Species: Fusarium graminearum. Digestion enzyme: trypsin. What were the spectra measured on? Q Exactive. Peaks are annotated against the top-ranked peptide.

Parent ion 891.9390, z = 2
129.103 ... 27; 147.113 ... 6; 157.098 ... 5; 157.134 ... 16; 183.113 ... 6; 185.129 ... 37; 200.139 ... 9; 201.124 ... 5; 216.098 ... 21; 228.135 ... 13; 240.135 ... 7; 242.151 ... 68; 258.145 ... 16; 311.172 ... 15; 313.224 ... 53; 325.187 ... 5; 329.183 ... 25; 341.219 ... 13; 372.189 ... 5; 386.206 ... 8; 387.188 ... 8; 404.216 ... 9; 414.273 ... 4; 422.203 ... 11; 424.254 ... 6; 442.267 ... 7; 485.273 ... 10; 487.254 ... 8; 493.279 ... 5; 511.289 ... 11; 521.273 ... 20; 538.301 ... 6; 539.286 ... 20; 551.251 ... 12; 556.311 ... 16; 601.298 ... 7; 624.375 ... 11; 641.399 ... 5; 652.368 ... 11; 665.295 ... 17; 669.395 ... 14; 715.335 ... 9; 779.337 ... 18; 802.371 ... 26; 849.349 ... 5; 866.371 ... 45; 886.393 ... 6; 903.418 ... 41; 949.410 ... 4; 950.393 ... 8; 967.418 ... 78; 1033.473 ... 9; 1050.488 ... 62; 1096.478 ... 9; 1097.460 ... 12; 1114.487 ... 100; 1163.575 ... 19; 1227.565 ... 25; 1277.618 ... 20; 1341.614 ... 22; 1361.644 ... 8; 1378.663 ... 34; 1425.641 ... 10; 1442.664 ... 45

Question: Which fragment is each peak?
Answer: 129.10 (y1-H2O), 147.11 (y1), 157.10 (internal-GV), 157.13 (a2), 183.11 (internal-VT-H2O), 185.13 (b2), 200.14 (internal-NL-CO), 201.12 (internal-VT), 216.10 (internal-TN), 228.14 (internal-NL), 242.15 (b3), 258.15 (y2-H2O), 311.17 (internal-TNL-H2O), 313.22 (a4), 329.18 (internal-TNL), 341.22 (b4), 372.19 (internal-GVTN), 386.21 (y3-H2O), 387.19 (y3-NH3), 404.22 (y3), 414.27 (a5), 424.25 (b5-H2O), 442.27 (b5), 487.25 (y4-CH4SO), 538.30 (b6-H2O), 539.29 (b6-NH3), 551.25 (y4), 556.31 (b6), 601.30 (y5-CH4SO), 641.40 (a7), 652.37 (b7-NH3), 665.30 (y5), 669.40 (b7), 715.34 (y6-CH4SO), 779.34 (y6), 802.37 (y7-CH4SO), 849.35 (y7-NH3), 866.37 (y7), 903.42 (y8-CH4SO), 949.41 (y8-H2O), 950.39 (y8-NH3), 967.42 (y8), 1050.49 (y9-CH4SO), 1096.48 (y9-H2O), 1097.46 (y9-NH3), 1114.49 (y9), 1163.58 (y10-CH4SO), 1227.57 (y10), 1277.62 (y11-CH4SO), 1341.61 (y11), 1361.64 (b13-H2O), 1378.66 (y12-CH4SO), 1425.64 (y12-NH3), 1442.66 (y12)

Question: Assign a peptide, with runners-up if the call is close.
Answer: LAGVTNLFTSNNM(ox)QEK, probability 0.99